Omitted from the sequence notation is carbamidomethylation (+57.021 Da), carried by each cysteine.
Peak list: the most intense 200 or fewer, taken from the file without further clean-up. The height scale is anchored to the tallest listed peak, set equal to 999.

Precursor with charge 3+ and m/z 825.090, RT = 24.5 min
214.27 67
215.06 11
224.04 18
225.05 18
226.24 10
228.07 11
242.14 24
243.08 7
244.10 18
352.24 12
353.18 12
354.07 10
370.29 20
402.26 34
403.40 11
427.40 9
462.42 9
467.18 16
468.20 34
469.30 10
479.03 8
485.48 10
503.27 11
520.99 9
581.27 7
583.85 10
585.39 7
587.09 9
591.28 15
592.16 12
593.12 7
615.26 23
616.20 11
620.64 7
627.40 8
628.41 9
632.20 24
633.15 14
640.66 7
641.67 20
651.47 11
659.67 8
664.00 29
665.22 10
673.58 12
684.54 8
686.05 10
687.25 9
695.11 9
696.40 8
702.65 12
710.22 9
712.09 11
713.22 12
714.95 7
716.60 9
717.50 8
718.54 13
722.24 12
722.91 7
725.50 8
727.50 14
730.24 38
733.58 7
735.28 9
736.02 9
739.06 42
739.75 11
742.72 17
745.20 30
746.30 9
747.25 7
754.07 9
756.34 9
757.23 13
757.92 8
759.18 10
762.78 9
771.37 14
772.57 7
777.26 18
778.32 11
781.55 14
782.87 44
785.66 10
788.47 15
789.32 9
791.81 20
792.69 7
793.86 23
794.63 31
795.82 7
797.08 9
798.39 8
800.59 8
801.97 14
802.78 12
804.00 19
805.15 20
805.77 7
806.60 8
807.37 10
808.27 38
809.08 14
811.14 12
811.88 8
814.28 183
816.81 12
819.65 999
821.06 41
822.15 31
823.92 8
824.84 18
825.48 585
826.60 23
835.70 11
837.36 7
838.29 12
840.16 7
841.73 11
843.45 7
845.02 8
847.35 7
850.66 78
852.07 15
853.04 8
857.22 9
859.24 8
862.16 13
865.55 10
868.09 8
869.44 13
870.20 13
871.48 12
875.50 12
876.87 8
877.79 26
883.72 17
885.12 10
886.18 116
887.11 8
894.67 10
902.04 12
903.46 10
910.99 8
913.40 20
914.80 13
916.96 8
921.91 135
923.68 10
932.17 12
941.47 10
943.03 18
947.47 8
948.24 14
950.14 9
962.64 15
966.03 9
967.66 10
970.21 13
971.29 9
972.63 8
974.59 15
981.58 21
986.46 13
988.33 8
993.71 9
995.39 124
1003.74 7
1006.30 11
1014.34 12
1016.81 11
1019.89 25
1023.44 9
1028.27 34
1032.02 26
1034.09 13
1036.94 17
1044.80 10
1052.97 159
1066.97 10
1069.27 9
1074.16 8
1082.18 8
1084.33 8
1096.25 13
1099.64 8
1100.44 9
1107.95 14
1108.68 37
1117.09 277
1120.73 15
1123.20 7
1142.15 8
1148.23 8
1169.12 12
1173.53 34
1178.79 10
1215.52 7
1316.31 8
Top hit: QLQDFAALKNRLNNENSDLNR
Match probability: 0.99
Molecular formula: C103H169N35O36; Theoretical neutral mass: 2472.2469 Da; Intensity explained: 21%; Bond coverage: 9 of 20; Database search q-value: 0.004; From protein: Myosin-3 (myo-3, P12844); Location: 1282-1302; Species: Caenorhabditis elegans; Neutral mass: 2472.248 Da; Order not fixed by the main ion series: Q1-L2, K9-N14, E15-D18, L19-R21
Fragment assignments: 402.26 is y3, 793.86 is y13(2+), 850.66 is y14(2+), 886.18 is y15(2+), 921.91 is y16(2+), 995.39 is y17(2+), 1052.97 is y18(2+), 242.14 is b2, 370.29 is b3, 632.20 is b5, 814.28 is b14(2+), 468.20 is b4-NH3, 615.26 is b5-NH3, 214.27 is a2, 403.40 is y3 13C, 469.30 is b4-NH3 13C, 616.20 is b5-NH3 13C

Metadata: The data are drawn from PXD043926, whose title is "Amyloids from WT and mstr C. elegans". Biological source: Caenorhabditis elegans. Recorded for this sample: strain: N2; genotype: wild type; material: whole worms; time: young adult; extract: amyloid enrichment (water-recovered, NaCl-precipitated insoluble fraction). Digestion: trypsin. Spectra were acquired by HCD fragmentation; the instrument was Orbitrap Fusion Lumos. Fragment m/z values are accurate only to about 0.5.